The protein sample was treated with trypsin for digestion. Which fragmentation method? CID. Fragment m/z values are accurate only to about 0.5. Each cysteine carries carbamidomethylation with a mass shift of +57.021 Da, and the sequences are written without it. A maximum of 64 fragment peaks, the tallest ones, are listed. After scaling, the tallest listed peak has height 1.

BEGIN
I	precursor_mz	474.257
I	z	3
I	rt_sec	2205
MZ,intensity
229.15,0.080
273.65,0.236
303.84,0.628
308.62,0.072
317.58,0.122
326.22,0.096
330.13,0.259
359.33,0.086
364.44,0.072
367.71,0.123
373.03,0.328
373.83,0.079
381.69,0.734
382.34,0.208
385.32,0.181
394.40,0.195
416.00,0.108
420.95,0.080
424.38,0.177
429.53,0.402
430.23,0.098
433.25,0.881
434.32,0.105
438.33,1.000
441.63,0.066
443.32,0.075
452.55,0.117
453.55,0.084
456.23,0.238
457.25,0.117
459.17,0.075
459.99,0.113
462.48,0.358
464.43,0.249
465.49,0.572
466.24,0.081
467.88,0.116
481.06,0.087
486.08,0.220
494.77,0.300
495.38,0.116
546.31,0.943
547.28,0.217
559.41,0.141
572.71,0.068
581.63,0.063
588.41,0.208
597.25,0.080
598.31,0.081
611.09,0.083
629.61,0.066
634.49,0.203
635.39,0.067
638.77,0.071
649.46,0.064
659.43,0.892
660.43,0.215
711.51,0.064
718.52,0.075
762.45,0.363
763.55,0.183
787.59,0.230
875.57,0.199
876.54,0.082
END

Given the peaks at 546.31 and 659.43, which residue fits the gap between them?
That is a gap of 113.12, so it matches leucine or isoleucine (L/I) (residue mass 113.08).

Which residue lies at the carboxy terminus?
R, arginine.

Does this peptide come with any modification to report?
No reportable modification.

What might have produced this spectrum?
IRNSYQLIEER
How sure: very strong, 99%
Close rivals: nothing close

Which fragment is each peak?
273.65 [y4++] | 381.69 [b6++] | 394.40 [y6++] | 429.53 [b7-H2O++] | 433.25 [y3+] | 434.32 [y3+ M+1] | 438.33 [b7++] | 443.32 [a4+] | 494.77 [b8++] | 546.31 [y4+] | 547.28 [y4+ M+1] | 559.41 [b9++] | 634.49 [b5+] | 635.39 [b5+ M+1] | 659.43 [y5+] | 660.43 [y5+ M+1] | 762.45 [b6+] | 763.55 [b6+ M+1] | 787.59 [y6+] | 875.57 [b7+] | 876.54 [b7+ M+1]

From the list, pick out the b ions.
b5, b6, b7, b8 and b9.